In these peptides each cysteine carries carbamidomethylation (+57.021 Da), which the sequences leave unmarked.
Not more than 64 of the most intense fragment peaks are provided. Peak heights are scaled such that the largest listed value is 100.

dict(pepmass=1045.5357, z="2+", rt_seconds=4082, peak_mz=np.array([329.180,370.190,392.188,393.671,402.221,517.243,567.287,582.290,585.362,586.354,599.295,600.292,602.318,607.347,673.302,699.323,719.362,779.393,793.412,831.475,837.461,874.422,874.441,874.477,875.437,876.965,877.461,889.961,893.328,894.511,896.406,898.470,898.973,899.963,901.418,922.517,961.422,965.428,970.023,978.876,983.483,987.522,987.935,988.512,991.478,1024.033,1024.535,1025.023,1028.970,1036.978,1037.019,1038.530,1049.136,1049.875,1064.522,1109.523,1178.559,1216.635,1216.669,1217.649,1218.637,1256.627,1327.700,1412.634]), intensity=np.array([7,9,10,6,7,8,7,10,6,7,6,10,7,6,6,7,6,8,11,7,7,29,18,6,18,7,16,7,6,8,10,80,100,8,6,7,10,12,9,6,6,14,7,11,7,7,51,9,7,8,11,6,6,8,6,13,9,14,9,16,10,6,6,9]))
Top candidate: FFPPLQK[Carbamyl]AMLPPNSFQGK
Conf.: 35%
Runners-up: none of these (confidence 65%)
Neutral mass: 2089.057 Da
Peak identities: 874.441 = y8 | 875.437 = y8 isotope | 889.961 = y16-NH3++ | 898.470 = y16++ | 898.973 = y16++ isotope | 987.522 = y9 | 1037.019 = precursor-NH3++ | 1216.669 = b10

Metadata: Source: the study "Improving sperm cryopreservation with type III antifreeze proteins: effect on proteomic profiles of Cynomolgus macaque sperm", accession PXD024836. Sample conditions: organism: Macaca fascicularis; material: sperm. The sample was digested using trypsin. Instrument for these spectra: timsTOF Pro.